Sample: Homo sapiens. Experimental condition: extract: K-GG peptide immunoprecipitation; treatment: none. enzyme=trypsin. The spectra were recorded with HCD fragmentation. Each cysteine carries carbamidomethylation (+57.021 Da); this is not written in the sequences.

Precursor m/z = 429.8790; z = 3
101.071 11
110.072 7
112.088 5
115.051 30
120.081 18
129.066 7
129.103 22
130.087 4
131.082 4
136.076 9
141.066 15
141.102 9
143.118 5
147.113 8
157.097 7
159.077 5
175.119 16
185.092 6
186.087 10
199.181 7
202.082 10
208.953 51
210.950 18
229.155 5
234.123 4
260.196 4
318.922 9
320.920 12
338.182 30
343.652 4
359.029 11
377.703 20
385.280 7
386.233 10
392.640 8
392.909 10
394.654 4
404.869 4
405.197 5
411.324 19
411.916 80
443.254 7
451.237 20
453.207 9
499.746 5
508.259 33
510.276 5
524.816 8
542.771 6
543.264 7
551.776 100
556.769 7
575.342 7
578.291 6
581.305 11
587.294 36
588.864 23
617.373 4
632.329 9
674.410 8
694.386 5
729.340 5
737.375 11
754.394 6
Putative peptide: GGASNFPYYRR, probability 99%
Elemental formula: C58H82N18O16
Calculated monoisotopic mass: 1286.6156 Da
Error: -0.3 ppm
Neutral mass: 1286.615 Da
Order taken from the database: P7-R10
What each peak is:
112.088,imm. R-NH3
115.051,b2
120.081,imm. F
136.076,imm. Y
175.119,y1
186.087,b3
377.703,y5²⁺
451.237,y6²⁺
499.746,y7-NH3²⁺
508.259,y7²⁺
542.771,y8-H2O²⁺
543.264,y8-NH3²⁺
551.776,y8²⁺
578.291,y9-H2O²⁺
587.294,y9²⁺
737.375,y5-NH3
754.394,y5